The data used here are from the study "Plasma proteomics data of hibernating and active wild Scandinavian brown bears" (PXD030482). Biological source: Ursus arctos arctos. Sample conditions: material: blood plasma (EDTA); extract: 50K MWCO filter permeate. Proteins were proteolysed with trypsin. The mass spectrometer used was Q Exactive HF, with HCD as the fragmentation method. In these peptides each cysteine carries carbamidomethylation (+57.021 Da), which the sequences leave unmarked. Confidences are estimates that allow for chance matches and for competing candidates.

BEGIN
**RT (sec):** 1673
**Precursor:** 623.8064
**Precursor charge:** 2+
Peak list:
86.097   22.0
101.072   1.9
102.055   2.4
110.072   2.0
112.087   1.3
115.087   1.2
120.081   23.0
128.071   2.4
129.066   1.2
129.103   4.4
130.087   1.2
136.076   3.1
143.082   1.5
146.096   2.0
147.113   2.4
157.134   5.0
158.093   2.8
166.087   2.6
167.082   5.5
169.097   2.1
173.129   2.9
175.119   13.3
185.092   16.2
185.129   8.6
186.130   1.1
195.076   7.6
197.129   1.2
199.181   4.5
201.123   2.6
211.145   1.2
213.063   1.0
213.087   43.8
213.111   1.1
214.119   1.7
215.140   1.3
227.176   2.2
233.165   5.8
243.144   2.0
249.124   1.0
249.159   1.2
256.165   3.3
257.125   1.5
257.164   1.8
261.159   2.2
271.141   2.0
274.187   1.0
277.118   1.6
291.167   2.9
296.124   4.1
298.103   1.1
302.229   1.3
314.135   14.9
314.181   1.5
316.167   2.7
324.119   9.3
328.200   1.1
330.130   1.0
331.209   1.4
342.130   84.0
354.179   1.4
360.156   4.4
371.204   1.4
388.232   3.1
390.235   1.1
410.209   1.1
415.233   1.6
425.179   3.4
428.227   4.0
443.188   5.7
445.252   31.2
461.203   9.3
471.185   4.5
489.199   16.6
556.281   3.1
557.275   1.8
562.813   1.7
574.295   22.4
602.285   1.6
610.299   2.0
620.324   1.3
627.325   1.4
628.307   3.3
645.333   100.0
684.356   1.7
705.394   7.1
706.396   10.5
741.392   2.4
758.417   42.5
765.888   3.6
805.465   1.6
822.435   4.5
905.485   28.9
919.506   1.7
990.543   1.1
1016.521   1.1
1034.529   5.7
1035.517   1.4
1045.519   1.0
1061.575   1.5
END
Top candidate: [Delta:H(2)C(2)]-EGEFIAEGGGVR (strong)
Modified residues: an acetaldehyde adduct on the N-terminus
Monoisotopic mass: 1245.5990 Da
Mass error: -0.6 ppm
Share of listed intensity explained: 81%
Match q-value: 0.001
Neutral mass: 1245.598 Da
Fragment annotation: 86.097: imm. L/I; 102.055: imm. E; 112.087: imm. R-NH3; 120.081: imm. F; 128.071: a_1; 157.134: int IA-CO; 158.093: y_1-NH3; 175.119: y_1; 185.092: a_2; 185.129: int IA; 186.130: int IA 13C; 195.076: b_2-H2O; 213.087: b_2; 214.119: int GGV; 233.165: int FI-CO; 249.124: int EF-CO; 257.164: y_2-NH3; 261.159: int FI; 271.141: int GGGV; 274.187: y_2; 277.118: int EF; 314.135: a_3; 314.181: y_3-NH3; 324.119: b_3-H2O; 331.209: y_3; 342.130: b_3; 371.204: y_4-NH3; 388.232: y_4; 428.227: y_5-NH3; 445.252: y_5; 461.203: a_4; 471.185: b_4-H2O; 489.199: b_4; 556.281: y_6-H2O; 574.295: y_6; 602.285: b_5; 627.325: y_7-H2O; 628.307: y_7-NH3; 645.333: y_7; 741.392: y_8-NH3; 758.417: y_8; 905.485: y_9; 1016.521: y_10-H2O; 1034.529: y_10